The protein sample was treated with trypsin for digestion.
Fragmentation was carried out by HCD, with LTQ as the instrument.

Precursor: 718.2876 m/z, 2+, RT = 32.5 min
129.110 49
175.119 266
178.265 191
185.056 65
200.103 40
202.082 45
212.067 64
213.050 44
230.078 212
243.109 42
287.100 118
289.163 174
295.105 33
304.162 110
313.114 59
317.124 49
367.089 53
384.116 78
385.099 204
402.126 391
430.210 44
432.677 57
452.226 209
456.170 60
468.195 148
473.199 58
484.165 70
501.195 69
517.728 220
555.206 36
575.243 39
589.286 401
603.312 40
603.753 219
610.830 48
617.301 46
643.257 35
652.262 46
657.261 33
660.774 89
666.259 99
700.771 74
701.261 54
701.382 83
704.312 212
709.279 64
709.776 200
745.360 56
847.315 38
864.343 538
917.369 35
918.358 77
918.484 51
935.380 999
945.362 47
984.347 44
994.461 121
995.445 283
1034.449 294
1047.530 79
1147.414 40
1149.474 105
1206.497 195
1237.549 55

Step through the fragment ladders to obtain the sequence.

The 2+ precursor at m/z 718.2876 corresponds to a neutral mass of 1434.561 Da.

y series, C-terminal residue first, counted from water plus a proton (19.018):
y1 175.119: +156.101 = R
y2 289.163: +114.044 = N
y3 452.226: +163.063 = Y
y4 589.286: +137.060 = H
y5 704.312: +115.026 = D
y6 864.343: +160.031 = C(+57.02)
y7 935.380: +71.037 = A
y8 1034.449: +99.069 = V
y9 1149.474: +115.025 = D
y10 1206.497: +57.023 = G
How far from the last y ion to MH+? 229.07 = a gap that fits D + N (order open)

b fragments, read from the N-terminus, starting with one proton (1.007):
b2 230.078: +229.071 = a gap that fits D + N (order open)
b3 287.100: +57.022 = G
b4 402.126: +115.026 = D
b5 501.195: +99.069 = V
b 984.347: +483.152 = a gap, not read here
b 1147.414: +163.067 = Y
MH+ minus water minus the last b ion: 270.14 = a gap that fits N + R (order open)

What the steps support is [229.071 Da]GDVAC(cam)DHYNR; they leave the rest open.

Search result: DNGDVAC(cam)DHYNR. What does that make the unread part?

229.071 Da is DN, whose residues add up to 229.070.
Peptide mass: 1434.558 Da (calculated).

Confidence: 99%
Assignments: y1+ at 175.119, a2+ at 202.082, b2-H2O+ at 212.067, b2-NH3+ at 213.050, b2+ at 230.078, b3+ at 287.100, y2+ at 289.163, b4-H2O+ at 384.116, b4-NH3+ at 385.099, b4+ at 402.126, y6++ at 432.677, y3+ at 452.226, y7++ at 468.195, a5+ at 473.199, b5-NH3+ at 484.165, b5+ at 501.195, y8++ at 517.728, b6-NH3+ at 555.206, y9++ at 575.243, y4+ at 589.286, y10++ at 603.753, y11-NH3++ at 652.262, y11++ at 660.774, y5+ at 704.312, p-H2O++ at 709.279, p-NH3++ at 709.776, y6-NH3+ at 847.315, y6+ at 864.343, y7-H2O+ at 917.369, y7-NH3+ at 918.358, y7+ at 935.380, b9+ at 984.347, y8+ at 1034.449, b10+ at 1147.414, y9+ at 1149.474, y10+ at 1206.497